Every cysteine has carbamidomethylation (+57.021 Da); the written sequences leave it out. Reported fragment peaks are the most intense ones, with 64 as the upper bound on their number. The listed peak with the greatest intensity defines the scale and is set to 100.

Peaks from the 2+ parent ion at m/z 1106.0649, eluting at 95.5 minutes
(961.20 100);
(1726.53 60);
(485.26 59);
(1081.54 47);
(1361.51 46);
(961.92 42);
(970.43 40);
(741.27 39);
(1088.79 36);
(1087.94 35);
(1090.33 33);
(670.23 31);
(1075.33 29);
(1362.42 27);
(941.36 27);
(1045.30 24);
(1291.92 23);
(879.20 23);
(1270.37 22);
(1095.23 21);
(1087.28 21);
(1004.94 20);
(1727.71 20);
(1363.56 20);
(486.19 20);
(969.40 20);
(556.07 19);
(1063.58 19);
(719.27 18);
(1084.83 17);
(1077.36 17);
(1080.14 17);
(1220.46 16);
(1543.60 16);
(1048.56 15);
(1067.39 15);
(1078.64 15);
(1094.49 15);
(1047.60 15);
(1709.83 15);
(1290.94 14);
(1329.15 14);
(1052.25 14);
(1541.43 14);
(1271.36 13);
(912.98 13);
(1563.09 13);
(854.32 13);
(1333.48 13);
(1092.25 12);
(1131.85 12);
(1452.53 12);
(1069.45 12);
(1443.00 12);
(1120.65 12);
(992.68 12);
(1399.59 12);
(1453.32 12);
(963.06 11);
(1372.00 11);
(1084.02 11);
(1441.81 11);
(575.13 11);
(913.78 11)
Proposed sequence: AIGFIDMMIDYSIANAPLQK
Confidence: probable, 90%
Precursor mass error: +1.7 ppm; Intensity explained: 26%
Peaks accounted for: y(4) (485.26), y(5) (556.07), y(6) (670.23), y(7) (741.27), y(8) (854.32), y(9) (941.36), b(8) (879.20), b(11) (1270.37), b(14) (1541.43), b(16) (1726.53), b(13)-H2O (1452.53), y(4) M+1 (486.19), b(11) M+1 (1271.36), b(16) M+1 (1727.71)

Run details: Protein digestion was performed with trypsin. Fragmentation was done with CID. Fragment m/z values are accurate only to about 0.5.